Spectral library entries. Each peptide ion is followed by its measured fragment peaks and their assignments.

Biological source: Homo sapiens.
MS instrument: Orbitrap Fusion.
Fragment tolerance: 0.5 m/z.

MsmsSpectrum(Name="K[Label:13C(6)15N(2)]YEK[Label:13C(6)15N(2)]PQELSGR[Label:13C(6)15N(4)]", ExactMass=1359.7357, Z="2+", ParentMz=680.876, peakList=[(129.06, 8), (136.08, 13, "immonium Y"), (137.07, 100), (155.09, 8), (173.04, 6), (185.05, 12, "y1"), (201.09, 8), (203.05, 6), (215.17, 5), (219.11, 7), (226.16, 5), (230.06, 7), (231.00, 11), (232.09, 6), (234.22, 15), (245.00, 6), (248.16, 32), (252.14, 21), (266.14, 9), (282.22, 7, "b2-H2O"), (300.18, 6, "b2"), (360.09, 5), (377.15, 10), (388.12, 6), (395.06, 5), (398.68, 8, "y7++"), (411.25, 12, "b3-H2O"), (429.27, 13, "b3"), (442.29, 9, "y4"), (466.77, 18, "y8++"), (468.14, 5), (497.62, 5), (498.42, 6), (522.54, 6), (531.38, 7, "y9++"), (561.28, 5), (565.35, 17, "b4"), (575.24, 6), (604.62, 8), (612.99, 11, "y10++"), (614.00, 6), (623.59, 7), (635.58, 6), (669.32, 8), (672.04, 17, "precursor-H2O++"), (695.39, 6), (699.24, 8, "y6"), (716.60, 7), (761.33, 6), (762.40, 6), (778.44, 6, "y7-H2O"), (787.84, 7), (795.33, 8), (796.42, 95, "y7"), (797.44, 30, "y7 M+1"), (798.37, 8), (811.59, 6), (919.23, 9), (932.55, 21, "y8"), (933.53, 12, "y8 M+1"), (1061.56, 26, "y9"), (1062.62, 13, "y9 M+1"), (1224.67, 20, "y10"), (1225.63, 10, "y10 M+1")])
Conf.: 99%

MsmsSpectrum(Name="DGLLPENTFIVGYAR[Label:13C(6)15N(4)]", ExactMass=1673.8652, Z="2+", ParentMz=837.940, peakList=[(159.04, 5), (169.13, 3), (173.01, 6, "b2"), (183.09, 4), (185.09, 7, "y1"), (199.08, 8), (201.03, 6), (211.15, 3), (227.13, 9), (229.09, 3), (241.11, 4), (244.06, 4), (245.05, 3), (246.06, 5), (256.06, 3, "y2"), (258.06, 12, "a3"), (286.10, 41, "b3"), (287.11, 5), (298.08, 3), (302.11, 3), (312.18, 3), (320.14, 3), (341.16, 6), (358.09, 3), (359.27, 4), (371.10, 4, "a4"), (399.18, 3, "b4"), (419.20, 3, "y3"), (424.22, 3), (442.13, 6), (445.22, 4), (476.26, 12, "y4"), (537.29, 6), (538.30, 3), (571.29, 3), (575.31, 8, "y5"), (576.23, 3, "y5 M+1"), (589.15, 3), (630.36, 4), (638.73, 8, "y11++"), (639.34, 6), (688.38, 10, "y6"), (689.34, 4, "y6 M+1"), (702.44, 3), (801.32, 3), (835.43, 12, "y7"), (936.48, 9, "y8"), (937.46, 6, "y8 M+1"), (1050.51, 17, "y9"), (1051.46, 8, "y9 M+1"), (1100.46, 3, "b10"), (1101.37, 4), (1161.62, 3, "y10-H2O"), (1179.55, 9, "y10"), (1180.54, 5, "y10 M+1"), (1223.53, 4), (1224.66, 3), (1258.63, 4, "y11-H2O"), (1259.56, 6, "y11-NH3"), (1275.67, 7), (1276.61, 100, "y11"), (1277.58, 59, "y11 M+1"), (1278.51, 6), (1389.65, 4, "y12")])
Conf.: 99%

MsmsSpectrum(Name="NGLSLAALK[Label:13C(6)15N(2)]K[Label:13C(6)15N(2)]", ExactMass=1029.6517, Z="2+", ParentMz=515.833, peakList=[(102.05, 16), (110.09, 18), (113.10, 11), (119.12, 16), (120.10, 17), (128.12, 9), (129.11, 37), (130.06, 26), (131.06, 19), (136.05, 22), (137.04, 51, "y1-H2O"), (141.10, 15), (143.09, 12), (144.07, 16, "a2"), (147.08, 27), (155.11, 29, "y1"), (159.02, 15), (172.03, 42, "b2"), (173.10, 100), (174.18, 10), (175.10, 17), (185.10, 16), (199.09, 9), (201.08, 24), (216.10, 10), (226.08, 10), (240.14, 9), (246.17, 11), (250.20, 11), (268.18, 18, "b3-NH3"), (272.11, 11), (285.08, 20, "b3"), (286.15, 10), (291.16, 17, "y2"), (331.07, 9), (339.26, 11), (340.24, 9), (343.16, 15), (348.23, 9), (354.21, 8, "b4-H2O"), (375.82, 13), (381.30, 9), (404.36, 8, "y3"), (430.24, 10), (475.33, 9, "y4"), (489.37, 9), (498.19, 11), (498.92, 16), (502.30, 15), (507.38, 9), (546.35, 19, "y5"), (566.21, 12), (567.33, 11), (615.37, 10), (659.48, 14, "y6"), (671.41, 8), (676.29, 9), (744.43, 10), (746.50, 49, "y7"), (747.48, 21, "y7 M+1"), (768.33, 19), (769.32, 11), (873.41, 12), (916.50, 10, "y9")])
Conf.: 99%

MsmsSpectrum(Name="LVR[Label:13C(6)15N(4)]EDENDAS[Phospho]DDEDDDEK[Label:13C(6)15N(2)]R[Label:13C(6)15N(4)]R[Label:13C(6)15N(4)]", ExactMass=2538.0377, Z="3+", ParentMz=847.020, peakList=[(185.10, 4), (308.54, 7, "y4++"), (366.19, 7, "y5++"), (414.51, 1), (423.63, 5, "y6++"), (481.22, 2), (527.86, 1), (536.87, 1), (545.70, 4, "y8++"), (603.20, 6, "y9++"), (623.34, 2), (643.52, 1), (660.68, 2), (676.43, 2), (687.16, 1), (722.01, 2), (730.65, 8), (731.45, 5), (732.68, 2), (739.72, 1), (740.64, 1), (745.51, 5), (749.28, 6), (770.19, 4), (779.27, 1), (787.31, 1), (793.85, 1), (799.50, 2), (802.76, 3), (804.01, 1), (805.06, 1), (808.50, 17), (809.45, 2), (814.54, 100, "precursor-H3PO4+++"), (815.45, 8), (820.54, 3), (896.68, 2), (901.49, 1), (909.56, 2), (910.57, 2), (924.12, 1), (943.43, 1), (981.39, 6, "b8"), (982.37, 4, "b8 M+1"), (1096.85, 1), (1106.14, 2), (1120.54, 1), (1129.50, 2), (1138.34, 3), (1236.51, 2, "b11-H3PO4"), (1237.43, 1, "b11-H3PO4 M+1"), (1351.59, 3, "b12-H3PO4"), (1352.52, 2, "b12-H3PO4 M+1"), (1826.60, 1)])
Conf.: 99%